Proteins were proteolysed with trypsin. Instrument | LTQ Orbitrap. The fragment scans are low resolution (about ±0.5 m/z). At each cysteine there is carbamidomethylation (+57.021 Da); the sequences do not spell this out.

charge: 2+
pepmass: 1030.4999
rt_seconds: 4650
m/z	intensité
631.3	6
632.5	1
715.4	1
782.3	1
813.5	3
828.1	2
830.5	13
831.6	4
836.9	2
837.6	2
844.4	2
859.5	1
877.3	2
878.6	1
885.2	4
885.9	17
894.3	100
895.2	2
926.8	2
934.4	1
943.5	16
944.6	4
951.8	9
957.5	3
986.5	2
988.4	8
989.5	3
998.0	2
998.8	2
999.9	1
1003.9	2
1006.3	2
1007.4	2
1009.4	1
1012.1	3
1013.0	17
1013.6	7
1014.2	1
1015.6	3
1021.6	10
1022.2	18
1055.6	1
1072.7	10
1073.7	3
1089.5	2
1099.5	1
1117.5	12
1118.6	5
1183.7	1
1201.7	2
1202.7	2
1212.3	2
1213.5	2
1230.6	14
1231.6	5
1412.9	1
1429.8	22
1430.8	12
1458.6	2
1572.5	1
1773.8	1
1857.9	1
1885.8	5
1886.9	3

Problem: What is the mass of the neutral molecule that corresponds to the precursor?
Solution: By the relation M = (m/z − 1.00728) × 2, M is 2058.985 Da.

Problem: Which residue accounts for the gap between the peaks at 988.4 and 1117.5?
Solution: The distance between the peaks is 129.1, which fits the residue mass of glutamate (E), 129.0.

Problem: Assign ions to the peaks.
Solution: b6 (631.3); b6 M+1 (632.5); y7-NH3 (813.5); y7 (830.5); y14 2+ (836.9); y15-H2O 2+ (885.2); y15 2+ (894.3); y8 or b17 2+ (943.5); y16 2+ (951.8); b9 (988.4); b9 M+1 (989.5); p-H2O 2+ (1021.6); y9 (1072.7); y9 M+1 (1073.7); b10 (1117.5); b10 M+1 (1118.6); a11 (1202.7); b11-NH3 (1213.5); b11 (1230.6); b11 M+1 (1231.6); y12 (1429.8); y12 M+1 (1430.8); b13 (1458.6); b17 (1885.8); b17 M+1 (1886.9)

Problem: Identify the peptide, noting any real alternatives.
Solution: ASDNSRPMEEIPMNSIIR (prob. 99%)

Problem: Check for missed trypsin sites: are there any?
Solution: None.